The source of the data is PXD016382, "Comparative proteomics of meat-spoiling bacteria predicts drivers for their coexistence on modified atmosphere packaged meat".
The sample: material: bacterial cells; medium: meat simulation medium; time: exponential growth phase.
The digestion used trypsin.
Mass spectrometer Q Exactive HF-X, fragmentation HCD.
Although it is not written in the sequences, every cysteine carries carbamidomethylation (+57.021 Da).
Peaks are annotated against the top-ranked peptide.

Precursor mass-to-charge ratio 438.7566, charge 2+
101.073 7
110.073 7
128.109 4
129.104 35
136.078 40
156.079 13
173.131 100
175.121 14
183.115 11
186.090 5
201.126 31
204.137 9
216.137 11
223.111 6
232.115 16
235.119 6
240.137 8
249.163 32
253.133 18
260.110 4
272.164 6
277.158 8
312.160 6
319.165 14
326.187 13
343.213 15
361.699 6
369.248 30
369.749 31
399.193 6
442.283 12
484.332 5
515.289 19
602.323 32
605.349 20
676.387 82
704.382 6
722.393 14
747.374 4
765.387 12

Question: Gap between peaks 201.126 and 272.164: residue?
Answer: Observed 71.038, residue mass 71.037, matched to alanine (A).

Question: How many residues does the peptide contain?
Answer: 8 residues long.

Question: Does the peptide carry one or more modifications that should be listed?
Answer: None to report.

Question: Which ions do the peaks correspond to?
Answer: 175.121 is y1 +R; 343.213 is y3 +PA; 442.283 is y4 +V; 605.349 is y5 +Y; 676.387 is y6 +A; 201.126 is b2 +TV; 272.164 is b3 +A; 326.187 is y3-NH3; 183.115 is b2-H2O; 173.131 is a2; 136.078 is immonium Y

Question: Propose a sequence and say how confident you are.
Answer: TVAYVPAR
Conf.: 99%

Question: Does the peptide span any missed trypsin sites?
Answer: None.

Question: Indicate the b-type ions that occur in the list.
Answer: b2 and b3.